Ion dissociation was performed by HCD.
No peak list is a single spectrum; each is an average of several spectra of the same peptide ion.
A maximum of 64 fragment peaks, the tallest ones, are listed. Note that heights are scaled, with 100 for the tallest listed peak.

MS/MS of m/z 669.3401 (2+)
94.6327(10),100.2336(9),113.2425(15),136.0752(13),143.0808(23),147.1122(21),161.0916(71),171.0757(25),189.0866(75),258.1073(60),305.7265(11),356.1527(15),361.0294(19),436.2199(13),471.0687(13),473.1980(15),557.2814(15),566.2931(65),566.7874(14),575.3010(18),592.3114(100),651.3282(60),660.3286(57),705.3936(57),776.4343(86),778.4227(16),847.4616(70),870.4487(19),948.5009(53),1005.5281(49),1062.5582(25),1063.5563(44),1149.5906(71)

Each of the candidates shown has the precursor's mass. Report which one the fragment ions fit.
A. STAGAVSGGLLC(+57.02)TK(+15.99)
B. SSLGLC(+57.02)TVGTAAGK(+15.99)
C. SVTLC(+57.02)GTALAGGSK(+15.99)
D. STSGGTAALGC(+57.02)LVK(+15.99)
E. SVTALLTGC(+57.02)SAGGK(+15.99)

D, that is, STSGGTAALGC(+57.02)LVK(+15.99).

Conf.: 99%
Labelled peaks:
592.31  y5
705.39  y6
776.43  y7
847.46  y8
948.50  y9
1005.53  y10
1062.56  y11
1149.59  y12
575.30  y12²⁺
189.09  b2
566.29  y12-H2O²⁺
566.79  y12-NH3²⁺
171.08  b2-H2O
258.11  b3-H2O
473.20  b6-H2O
161.09  a2
660.33  parent-H2O²⁺
143.08  internal-AA